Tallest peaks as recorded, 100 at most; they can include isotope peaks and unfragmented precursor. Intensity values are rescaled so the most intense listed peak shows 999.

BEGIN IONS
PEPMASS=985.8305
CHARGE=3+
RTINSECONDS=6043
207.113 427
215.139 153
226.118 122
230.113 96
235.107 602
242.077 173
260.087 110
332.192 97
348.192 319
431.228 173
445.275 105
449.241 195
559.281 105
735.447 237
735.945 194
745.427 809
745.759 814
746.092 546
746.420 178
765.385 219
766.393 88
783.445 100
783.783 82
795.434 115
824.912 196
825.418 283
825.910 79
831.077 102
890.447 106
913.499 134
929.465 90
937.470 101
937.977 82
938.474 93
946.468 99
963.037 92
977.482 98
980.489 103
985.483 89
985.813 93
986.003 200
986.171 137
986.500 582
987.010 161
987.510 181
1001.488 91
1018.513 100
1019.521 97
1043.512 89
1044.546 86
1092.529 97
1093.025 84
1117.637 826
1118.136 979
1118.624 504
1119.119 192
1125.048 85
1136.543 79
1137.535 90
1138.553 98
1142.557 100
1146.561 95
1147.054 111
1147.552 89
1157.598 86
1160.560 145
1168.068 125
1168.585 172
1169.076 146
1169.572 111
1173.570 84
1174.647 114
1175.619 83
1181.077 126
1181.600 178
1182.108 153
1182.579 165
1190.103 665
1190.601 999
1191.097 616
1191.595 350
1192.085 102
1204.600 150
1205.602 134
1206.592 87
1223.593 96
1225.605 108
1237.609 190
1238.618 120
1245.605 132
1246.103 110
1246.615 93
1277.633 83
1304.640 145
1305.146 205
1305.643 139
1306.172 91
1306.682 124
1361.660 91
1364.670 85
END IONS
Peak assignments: 207.113: a2, 235.107: b2, 332.192: y3, 348.192: b3, 431.228: b4-H2O, 445.275: y4, 449.241: b4, 559.281: b5-H2O, 890.447: y8, 1001.488: y9-NH3, 1018.513: y9, 1019.521: y9 iso1, 1181.077: y20-H2O²⁺, 1181.600: y20-NH3²⁺, 1182.108: y20-NH3²⁺ iso1, 1182.579: b20-H2O²⁺, 1190.103: y20²⁺, 1190.601: y20²⁺ iso1, 1191.097: y20²⁺ iso2, 1191.595: y20²⁺ iso3, 1204.600: y10, 1205.602: y10 iso1, 1245.605: y21-NH3²⁺, 1246.103: y21-NH3²⁺ iso1, 1246.615: y21-NH3²⁺ iso2, 1304.640: y22²⁺, 1305.146: y22²⁺ iso1, 1305.643: y22²⁺ iso2
Potential peptides:
1. SFLTQPVTLLDIYTHWQQTSELGQK, carrying a sodium ion in place of a proton (+21.982 Da) at an undetermined site [tentative, 40%]
Observed mass: 2954.470 Da

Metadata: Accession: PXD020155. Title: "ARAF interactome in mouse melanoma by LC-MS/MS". Organism(s): Mus musculus. Recorded for this sample: strain: NRAS-mutated mouse melanoma cells; material: cultured melanoma cells; medium: HAM F-12 with 10% fetal bovine serum; extract: anti-ARAF immunoprecipitation, on-bead tryptic digest. The proteins underwent trypsin digestion. Mass spectrometer: Q Exactive HF-X. Fragmentation method: HCD.